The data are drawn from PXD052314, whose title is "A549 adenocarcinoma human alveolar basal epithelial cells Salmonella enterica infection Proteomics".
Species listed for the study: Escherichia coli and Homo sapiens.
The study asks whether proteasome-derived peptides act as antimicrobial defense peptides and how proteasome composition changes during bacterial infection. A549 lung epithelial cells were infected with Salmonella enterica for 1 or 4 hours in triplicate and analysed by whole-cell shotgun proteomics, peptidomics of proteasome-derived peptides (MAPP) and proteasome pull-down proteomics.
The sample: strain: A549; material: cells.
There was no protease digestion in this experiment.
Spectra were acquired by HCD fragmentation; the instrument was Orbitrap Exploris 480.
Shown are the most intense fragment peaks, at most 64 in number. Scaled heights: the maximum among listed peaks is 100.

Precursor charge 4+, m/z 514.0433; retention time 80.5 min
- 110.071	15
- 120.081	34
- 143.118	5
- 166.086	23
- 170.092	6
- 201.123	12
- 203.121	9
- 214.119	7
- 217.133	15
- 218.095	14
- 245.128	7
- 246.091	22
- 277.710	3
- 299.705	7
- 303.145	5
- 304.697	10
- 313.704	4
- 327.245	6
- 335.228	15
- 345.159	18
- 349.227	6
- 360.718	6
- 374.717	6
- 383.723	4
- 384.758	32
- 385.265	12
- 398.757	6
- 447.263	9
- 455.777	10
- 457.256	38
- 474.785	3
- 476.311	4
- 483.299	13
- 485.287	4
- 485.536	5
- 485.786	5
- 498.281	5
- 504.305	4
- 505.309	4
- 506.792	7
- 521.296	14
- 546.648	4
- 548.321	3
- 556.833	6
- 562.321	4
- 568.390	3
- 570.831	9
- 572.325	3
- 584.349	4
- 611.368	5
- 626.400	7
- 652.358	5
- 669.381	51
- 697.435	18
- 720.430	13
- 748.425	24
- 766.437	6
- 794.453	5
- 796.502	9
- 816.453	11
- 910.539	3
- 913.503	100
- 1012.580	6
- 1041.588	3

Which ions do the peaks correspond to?
166.086 → y(1) +F
303.145 → y(2) +H
572.325 → y(4) +RL
669.381 → y(5) +P
816.453 → y(6) +F
913.503 → y(7) +P
457.256 → y(7)²⁺
1012.580 → y(8) +V
506.792 → y(8)²⁺
485.287 → y(16)⁴⁺
626.400 → b(5)
313.704 → b(5)²⁺
697.435 → b(6) +A
349.227 → b(6)²⁺
796.502 → b(7) +V
398.757 → b(7)²⁺
910.539 → b(8) +N
455.777 → b(8)²⁺
1041.588 → b(9) +M
521.296 → b(9)²⁺
570.831 → b(10)²⁺ +V
546.648 → b(14)³⁺
584.349 → b(15)³⁺ +L
652.358 → y(5)-NH3
498.281 → y(8)-NH3²⁺
304.697 → b(5)-H2O²⁺
447.263 → b(8)-NH3²⁺
562.321 → b(10)-NH3²⁺
201.123 → a(2)
214.119 → VN internal
217.133 → PF-CO internal
218.095 → NM-CO internal
245.128 → PF internal
246.091 → NM internal
345.159 → VNM internal
504.305 → PRLH internal
611.368 → PFPRL internal
748.425 → PFPRLH internal
110.071 → Imm-H
120.081 → Imm-F
485.536 → y(16)⁴⁺ iso1
485.786 → y(16)⁴⁺ iso2

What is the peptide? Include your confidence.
{"DLRKLAVNMVPFPRLHF": "99%"}